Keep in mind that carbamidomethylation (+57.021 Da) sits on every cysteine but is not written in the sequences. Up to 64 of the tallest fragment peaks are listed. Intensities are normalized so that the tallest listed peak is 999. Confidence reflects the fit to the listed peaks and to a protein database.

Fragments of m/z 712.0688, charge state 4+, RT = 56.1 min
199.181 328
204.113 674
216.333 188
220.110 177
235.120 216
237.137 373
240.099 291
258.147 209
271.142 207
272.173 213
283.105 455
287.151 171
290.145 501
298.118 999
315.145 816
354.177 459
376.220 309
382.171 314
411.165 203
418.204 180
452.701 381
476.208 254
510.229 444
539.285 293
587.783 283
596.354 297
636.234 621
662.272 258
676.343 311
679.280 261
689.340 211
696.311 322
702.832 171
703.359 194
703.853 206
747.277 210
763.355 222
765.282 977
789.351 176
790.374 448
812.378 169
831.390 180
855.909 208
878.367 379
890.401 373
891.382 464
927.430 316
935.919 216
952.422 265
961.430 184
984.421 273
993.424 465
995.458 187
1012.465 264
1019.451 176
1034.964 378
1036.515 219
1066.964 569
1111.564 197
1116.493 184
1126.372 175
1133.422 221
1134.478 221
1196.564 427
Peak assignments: 258.15 is y2-NH3, 271.14 is internal GNV, 287.15 is a2, 298.12 is b2-NH3, 315.15 is b2, 376.22 is y3, 539.29 is y4, 676.34 is y5, 689.34 is y11++, 696.31 is b6-NH3, 790.37 is y6, 812.38 is y13++, 855.91 is y14++, 927.43 is y7, 935.92 is y15++, 961.43 is y16-CH4SO++, 984.42 is y16-H2O++, 993.42 is y16++, 1019.45 is b17-H2O++, 1034.96 is y17-CH4SO++, 1066.96 is y17++, 1111.56 is y9, 1116.49 is y18++
Best match: WQQGNVFS[Formyl]CSVM[Oxidation]HEALHNHYTQK
Chance of being right: 0.85
Alternatives: -
Modifications: formylation on S8 and oxidation on M12; Molecular formula: C123H177N37O38S2; Theoretical neutral mass: 2844.2497 Da; Matched intensity: 37%; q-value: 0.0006; Measured neutral mass: 2844.246 Da; Residues the ladder does not order: W1-Q2, Q3-N5, V11-M12, H13-E14, A15-L16, T21-K23

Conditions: Sample origin: Homo sapiens. Conditions of this sample: material: wound fluid; clinical group: fingertip amputation wound; treatment: silicone finger cap. Cleaved with trypsin. Spectra were acquired on Q Exactive HF.